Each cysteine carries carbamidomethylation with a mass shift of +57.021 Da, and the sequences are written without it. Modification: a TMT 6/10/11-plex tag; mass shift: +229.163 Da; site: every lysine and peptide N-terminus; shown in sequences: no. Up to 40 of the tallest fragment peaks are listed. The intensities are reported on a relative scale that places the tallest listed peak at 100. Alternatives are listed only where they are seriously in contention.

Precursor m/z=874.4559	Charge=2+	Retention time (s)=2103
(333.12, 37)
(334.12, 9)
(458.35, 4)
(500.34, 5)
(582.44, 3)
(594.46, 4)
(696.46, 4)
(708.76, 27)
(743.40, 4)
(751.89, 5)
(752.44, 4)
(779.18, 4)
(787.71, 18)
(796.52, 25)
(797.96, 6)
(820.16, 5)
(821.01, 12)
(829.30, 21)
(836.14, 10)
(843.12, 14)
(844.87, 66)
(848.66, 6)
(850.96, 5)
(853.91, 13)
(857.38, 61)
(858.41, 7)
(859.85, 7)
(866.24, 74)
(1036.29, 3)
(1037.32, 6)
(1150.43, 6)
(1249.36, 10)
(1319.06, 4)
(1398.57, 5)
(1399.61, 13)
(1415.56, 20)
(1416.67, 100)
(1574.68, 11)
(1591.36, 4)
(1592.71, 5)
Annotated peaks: 333.12 [y3], 708.76 [b11++], 1415.56 [b11], 787.71 [b13++], 1398.57 [b11-NH3], 500.34 [b2], 751.89 [b12++], 752.44 [b5-NH3], 594.46 [b9++], 582.44 [b3-NH3], 1036.29 [y10]
Proposed peptides:
1. NRVIGSGCNLDSAR 0.90
Mods: only the fixed ones | Molecular formula: C67[13C]4H123N24[15N]O24S | Backbone bonds with an ion: 6 of 13 | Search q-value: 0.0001 | Organism: Mus musculus | Measured neutral mass: 1746.897 Da

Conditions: The sample is from Mus musculus. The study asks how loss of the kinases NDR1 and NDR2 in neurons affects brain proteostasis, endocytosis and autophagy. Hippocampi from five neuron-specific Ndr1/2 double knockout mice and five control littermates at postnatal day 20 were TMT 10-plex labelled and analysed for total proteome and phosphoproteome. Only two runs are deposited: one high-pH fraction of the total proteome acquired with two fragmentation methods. The peptides result from digestion with trypsin. The spectra come from Orbitrap Eclipse, and fragmentation was by CID. Fragment tolerance: 0.5 m/z.